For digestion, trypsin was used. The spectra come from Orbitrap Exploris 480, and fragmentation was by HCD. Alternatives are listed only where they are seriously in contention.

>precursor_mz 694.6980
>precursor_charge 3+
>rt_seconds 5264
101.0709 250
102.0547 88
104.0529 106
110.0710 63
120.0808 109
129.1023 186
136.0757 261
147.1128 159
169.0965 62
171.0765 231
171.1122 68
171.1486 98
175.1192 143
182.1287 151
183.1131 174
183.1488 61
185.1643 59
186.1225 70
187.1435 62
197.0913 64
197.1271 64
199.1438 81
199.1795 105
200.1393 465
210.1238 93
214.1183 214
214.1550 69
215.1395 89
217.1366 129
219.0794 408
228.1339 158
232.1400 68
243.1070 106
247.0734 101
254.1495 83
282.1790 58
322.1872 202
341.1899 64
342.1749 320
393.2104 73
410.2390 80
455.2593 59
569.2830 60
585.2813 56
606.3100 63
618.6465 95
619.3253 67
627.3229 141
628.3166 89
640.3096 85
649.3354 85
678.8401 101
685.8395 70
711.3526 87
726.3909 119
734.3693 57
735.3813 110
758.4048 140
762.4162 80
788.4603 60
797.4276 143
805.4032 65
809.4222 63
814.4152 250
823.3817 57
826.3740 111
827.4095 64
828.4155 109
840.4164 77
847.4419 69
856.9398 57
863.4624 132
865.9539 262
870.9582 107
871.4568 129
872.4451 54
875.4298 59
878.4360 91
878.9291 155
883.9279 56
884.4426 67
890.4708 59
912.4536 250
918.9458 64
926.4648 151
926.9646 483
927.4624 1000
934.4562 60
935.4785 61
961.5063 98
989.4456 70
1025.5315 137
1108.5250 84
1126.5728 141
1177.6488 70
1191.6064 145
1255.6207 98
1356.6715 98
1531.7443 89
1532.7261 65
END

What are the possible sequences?
VNQIGTLTETLDAVNTAH(+57.02)K
Confidence in the match: 90%

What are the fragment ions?
147.11: y1 +K
341.19: y2 +H(+57.02)
627.32: y5 +NTA
726.39: y6 +V
797.43: y7 +A
912.45: y8 +D
1025.53: y9 +L
1126.57: y10 +T
1255.62: y11 +E
628.32: y11^2
1356.67: y12 +T
678.84: y12^2
735.38: y13^2 +L
814.42: y15^2 +GT
870.96: y16^2 +I
214.12: b2 +VN
342.17: b3 +Q
455.26: b4 +I
129.10: y1-H2O
805.40: y15-H2O^2
926.46: y17-NH3^2
197.09: b2-NH3
186.12: a2
101.07: imm. Q
102.05: imm. E
110.07: imm. H
871.46: y16^2 iso1

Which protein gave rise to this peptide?
Enolase (eno, Q1MH36, Rhizobium johnstonii), residues 337 to 355 (other genes whose proteins hold it: 1).